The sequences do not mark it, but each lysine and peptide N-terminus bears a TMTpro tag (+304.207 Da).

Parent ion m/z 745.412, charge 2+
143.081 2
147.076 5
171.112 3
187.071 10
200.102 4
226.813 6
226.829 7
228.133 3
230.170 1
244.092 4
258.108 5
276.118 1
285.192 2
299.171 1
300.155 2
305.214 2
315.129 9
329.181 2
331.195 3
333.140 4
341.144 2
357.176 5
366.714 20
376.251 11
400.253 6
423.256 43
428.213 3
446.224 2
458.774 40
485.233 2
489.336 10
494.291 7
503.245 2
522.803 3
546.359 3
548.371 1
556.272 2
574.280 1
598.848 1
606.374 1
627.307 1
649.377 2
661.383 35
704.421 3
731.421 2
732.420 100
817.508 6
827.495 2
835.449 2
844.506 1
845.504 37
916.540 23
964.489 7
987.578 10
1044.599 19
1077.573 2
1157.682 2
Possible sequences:
1. AIGDAIAAGLGEGA (confidence 99%)
PTMs: only the fixed ones; Theoretical neutral mass: 1488.8109 Da; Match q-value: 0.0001
Matched peaks: 147.076 y2, 276.118 y3, 333.140 y4, 446.224 y5, 503.245 y6, 574.280 y7, 376.251 b1, 489.336 b2, 546.359 b3, 661.383 b4, 732.420 b5, 845.504 b6, 916.540 b7, 987.578 b8, 1044.599 b9, 1157.682 b10, 258.108 y3-H2O, 315.129 y4-H2O, 428.213 y5-H2O, 485.233 y6-H2O, 556.272 y7-H2O, 627.307 y8-H2O, 827.495 b6-H2O, 704.421 a5, 817.508 a6, 143.081 int AA, 171.112 int IG, 187.071 int DA, 200.102 int AAG, 228.133 int GLG, 244.092 int GDA, 299.171 int AGLG, 300.155 int DAI, 357.176 int IGDA, 305.214 intact tag

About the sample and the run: Protease used: trypsin. Instrument | Orbitrap Fusion Lumos.